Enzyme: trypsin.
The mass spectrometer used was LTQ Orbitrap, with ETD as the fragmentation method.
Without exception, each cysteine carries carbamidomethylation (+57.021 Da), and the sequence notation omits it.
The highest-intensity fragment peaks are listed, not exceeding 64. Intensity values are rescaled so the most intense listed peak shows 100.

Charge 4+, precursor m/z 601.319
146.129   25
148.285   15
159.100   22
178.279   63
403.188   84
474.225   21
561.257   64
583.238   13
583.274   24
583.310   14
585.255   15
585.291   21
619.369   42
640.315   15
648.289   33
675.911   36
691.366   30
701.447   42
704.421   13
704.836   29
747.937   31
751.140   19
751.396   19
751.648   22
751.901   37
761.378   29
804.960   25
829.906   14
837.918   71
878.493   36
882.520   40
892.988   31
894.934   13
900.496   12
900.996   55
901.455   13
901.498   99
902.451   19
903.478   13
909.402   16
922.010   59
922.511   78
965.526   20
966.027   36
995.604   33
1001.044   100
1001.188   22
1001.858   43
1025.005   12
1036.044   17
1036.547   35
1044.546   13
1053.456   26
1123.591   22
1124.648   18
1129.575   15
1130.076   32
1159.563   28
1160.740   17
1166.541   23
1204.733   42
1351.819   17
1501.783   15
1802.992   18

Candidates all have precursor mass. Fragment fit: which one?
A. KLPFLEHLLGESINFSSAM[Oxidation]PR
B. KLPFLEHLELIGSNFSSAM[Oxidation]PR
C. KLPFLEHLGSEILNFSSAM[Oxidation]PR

B, peptide KLPFLEHLELIGSNFSSAM[Oxidation]PR. Matching c and z ions: 19 for A, 26 for B and 19 for C.

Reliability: very high
Ions assigned:
ion	m/z
c18²⁺	1001.044
z3	403.188
c16²⁺ 13C	922.511
z5	561.257
c16²⁺	922.010
c10²⁺	619.369
c7	882.520
c11²⁺	675.911
c17²⁺ 13C	966.027
c15²⁺	878.493
c8	995.604
z6	648.289
z20²⁺ 13C	1130.076
c13²⁺	747.937
z14²⁺	761.378
z13²⁺	704.836
z10	1053.456
c14²⁺	804.960
c1	146.129
z11	1166.541
z1	159.100
z4	474.225
c17²⁺	965.526
c9	1124.648
z8	909.402
z12²⁺	640.315
z20²⁺	1129.575
z15²⁺	829.906
c12²⁺	704.421